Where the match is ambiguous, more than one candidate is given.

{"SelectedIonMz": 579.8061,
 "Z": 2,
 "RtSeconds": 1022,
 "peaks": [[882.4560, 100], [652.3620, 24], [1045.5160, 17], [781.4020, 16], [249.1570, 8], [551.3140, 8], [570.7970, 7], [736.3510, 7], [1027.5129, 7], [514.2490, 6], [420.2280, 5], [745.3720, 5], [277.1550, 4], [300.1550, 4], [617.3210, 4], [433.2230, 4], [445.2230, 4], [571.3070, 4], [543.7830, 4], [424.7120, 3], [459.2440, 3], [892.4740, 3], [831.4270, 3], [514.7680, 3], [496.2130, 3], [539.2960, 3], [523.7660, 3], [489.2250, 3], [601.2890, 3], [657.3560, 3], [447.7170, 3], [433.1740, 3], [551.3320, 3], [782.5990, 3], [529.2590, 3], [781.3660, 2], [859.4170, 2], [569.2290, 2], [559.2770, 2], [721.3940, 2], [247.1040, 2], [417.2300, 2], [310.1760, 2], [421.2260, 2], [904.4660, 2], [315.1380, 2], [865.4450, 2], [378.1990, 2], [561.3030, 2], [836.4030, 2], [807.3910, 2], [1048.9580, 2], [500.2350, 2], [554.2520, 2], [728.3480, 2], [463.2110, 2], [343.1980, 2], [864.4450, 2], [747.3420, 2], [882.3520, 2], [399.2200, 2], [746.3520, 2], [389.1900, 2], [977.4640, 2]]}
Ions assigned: y2 +YK (310.18) | y4 +LQ (551.31) | y5 +T (652.36) | y6 +E (781.40) | y7 +T (882.46) | y8 +Y (1045.52) | b2 +LY (277.16) | b3 +T (378.20) | y7-H2O (864.45) | y7-NH3 (865.45) | y7-NH3^2 (433.22) | y8-H2O (1027.51) | y8-H2O^2 (514.25) | b4-H2O (489.23) | b7-H2O (831.43) | a2 (249.16) | parent-H2O^2 (570.80) | int. TLQ (343.20)
Shortlist: {"LYTETLQYK": 0.99}
Modified residues: none
Elemental formula: C54H83N11O17
Theoretical neutral mass: 1157.5968 Da
Precursor mass error: +0.7 ppm
Cleavages seen: 6 of 8
Neutral mass: 1157.598 Da
Order not shown by the fragments: L6-Q7, Y8-K9

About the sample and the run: Sample: Nicotiana benthamiana. Protein digestion was performed with trypsin.